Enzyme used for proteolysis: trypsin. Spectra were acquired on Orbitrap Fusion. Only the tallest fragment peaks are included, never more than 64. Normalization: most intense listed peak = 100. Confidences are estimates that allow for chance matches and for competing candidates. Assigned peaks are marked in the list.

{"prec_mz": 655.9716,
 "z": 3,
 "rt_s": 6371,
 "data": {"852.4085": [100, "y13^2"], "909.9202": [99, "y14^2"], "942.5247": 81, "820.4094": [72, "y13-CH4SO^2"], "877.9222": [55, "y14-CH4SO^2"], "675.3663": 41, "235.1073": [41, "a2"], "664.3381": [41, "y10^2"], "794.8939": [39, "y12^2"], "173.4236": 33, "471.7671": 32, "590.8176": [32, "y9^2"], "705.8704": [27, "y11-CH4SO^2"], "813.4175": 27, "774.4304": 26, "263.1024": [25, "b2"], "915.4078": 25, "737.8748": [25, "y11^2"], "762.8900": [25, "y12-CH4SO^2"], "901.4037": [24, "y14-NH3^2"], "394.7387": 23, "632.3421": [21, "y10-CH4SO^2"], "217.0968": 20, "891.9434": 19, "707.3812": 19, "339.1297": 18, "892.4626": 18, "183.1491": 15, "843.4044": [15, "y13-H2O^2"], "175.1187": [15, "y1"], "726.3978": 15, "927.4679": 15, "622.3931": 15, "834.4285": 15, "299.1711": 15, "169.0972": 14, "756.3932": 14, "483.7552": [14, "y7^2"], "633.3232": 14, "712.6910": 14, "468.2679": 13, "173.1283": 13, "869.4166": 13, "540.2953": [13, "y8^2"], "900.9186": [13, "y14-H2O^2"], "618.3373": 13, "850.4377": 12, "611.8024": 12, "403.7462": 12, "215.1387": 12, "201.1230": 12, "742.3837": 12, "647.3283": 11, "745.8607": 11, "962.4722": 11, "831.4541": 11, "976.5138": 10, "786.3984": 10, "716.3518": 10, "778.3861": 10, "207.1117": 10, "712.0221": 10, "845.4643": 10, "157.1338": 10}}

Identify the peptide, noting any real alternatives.
FDDNFM(+15.99)TLYRTELER (confident)

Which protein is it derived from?
D-galactose/methyl-galactoside binding periplasmic protein MglB (ABID13_000051, A0A3E2VFC3, Enterocloster citroniae), residues 79 to 93; number of other genes with the same peptide: 1.